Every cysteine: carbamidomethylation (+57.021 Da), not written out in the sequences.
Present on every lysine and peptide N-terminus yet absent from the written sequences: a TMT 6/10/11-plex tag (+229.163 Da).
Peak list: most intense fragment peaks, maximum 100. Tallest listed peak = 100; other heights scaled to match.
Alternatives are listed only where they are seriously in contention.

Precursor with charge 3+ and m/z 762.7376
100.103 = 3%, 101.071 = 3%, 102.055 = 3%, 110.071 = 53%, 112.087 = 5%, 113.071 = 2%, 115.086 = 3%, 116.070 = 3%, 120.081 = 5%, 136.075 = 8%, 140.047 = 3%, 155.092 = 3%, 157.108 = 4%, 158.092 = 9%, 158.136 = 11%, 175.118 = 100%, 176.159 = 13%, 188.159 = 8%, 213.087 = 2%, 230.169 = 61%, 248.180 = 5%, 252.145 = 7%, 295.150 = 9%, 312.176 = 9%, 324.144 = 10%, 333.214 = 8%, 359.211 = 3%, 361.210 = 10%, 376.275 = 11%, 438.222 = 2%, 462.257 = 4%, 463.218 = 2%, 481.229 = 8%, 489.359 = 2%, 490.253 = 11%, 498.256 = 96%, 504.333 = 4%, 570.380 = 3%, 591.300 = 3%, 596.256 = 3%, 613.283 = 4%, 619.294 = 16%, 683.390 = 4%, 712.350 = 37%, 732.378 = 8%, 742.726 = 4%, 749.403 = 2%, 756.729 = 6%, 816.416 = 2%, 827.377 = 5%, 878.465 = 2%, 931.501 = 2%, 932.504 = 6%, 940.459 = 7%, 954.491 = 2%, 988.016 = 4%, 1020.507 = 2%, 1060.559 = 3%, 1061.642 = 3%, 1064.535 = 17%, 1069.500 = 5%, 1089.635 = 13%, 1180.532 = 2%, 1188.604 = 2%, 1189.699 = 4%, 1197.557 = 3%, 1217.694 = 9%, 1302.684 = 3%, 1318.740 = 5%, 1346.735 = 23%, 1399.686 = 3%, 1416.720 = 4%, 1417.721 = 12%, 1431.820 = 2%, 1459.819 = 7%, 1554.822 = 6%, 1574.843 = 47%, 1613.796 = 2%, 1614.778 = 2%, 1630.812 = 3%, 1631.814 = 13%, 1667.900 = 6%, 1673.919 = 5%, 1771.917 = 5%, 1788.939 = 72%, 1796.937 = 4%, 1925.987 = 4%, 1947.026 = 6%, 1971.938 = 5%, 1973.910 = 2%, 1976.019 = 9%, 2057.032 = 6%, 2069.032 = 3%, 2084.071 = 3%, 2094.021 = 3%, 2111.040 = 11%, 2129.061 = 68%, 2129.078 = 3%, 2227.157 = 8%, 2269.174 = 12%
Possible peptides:
1. MEELKQELDVDWHR [secure, 99%]
Modified residues: only the fixed ones | Chemical formula: C95[13C]8H162N24[15N]2O30S | Theoretical neutral mass: 2285.1880 Da | Matched intensity: 69% | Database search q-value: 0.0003 | Source protein: Sodium/potassium-transporting ATPase subunit alpha (NEMVEDRAFT_v1g186331, A7S6M1) | Location: 60-73 | Organism: Nematostella vectensis | Precursor neutral mass: 2285.191 Da | Residues whose order the peaks leave open: none
Ion assignments: 175.12 -> y(1), 312.18 -> y(2), 498.26 -> y(3), 613.28 -> y(4), 712.35 -> y(5), 827.38 -> y(6), 940.46 -> y(7), 1069.50 -> y(8), 1197.56 -> y(9), 1554.82 -> y(10), 1667.90 -> y(11), 1796.94 -> y(12), 1925.99 -> y(13), 361.21 -> b(1), 490.25 -> b(2), 619.29 -> b(3), 732.38 -> b(4), 1089.64 -> b(5), 1217.69 -> b(6), 1346.74 -> b(7), 1459.82 -> b(8), 1574.84 -> b(9), 1673.92 -> b(10), 1788.94 -> b(11), 988.02 -> b(12)^2, 157.11 -> y(1)-H2O, 158.09 -> y(1)-NH3, 295.15 -> y(2)-NH3, 481.23 -> y(3)-NH3, 596.26 -> y(4)-NH3, 1180.53 -> y(9)-NH3, 954.49 -> y(13)-H2O^2, 1771.92 -> b(11)-NH3, 333.21 -> a(1), 462.26 -> a(2), 591.30 -> a(3), 1061.64 -> a(5), 1189.70 -> a(6), 1318.74 -> a(7), 1431.82 -> a(8), 756.73 -> p-H2O^3, 324.14 -> int. WH, 101.07 -> imm. Q, 102.06 -> imm. E, 110.07 -> imm. H, 112.09 -> imm. R-NH3, 230.17 -> intact tag

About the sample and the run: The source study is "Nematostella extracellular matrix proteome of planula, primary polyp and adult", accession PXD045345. The material is from Nematostella vectensis. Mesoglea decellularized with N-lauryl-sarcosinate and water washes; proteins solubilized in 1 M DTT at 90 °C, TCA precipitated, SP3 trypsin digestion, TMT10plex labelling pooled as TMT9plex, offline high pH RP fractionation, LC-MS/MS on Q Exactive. Conditions of this sample: material: decellularized mesoglea (extracellular matrix). Digestion was done with trypsin. Instrument of acquisition: Q Exactive.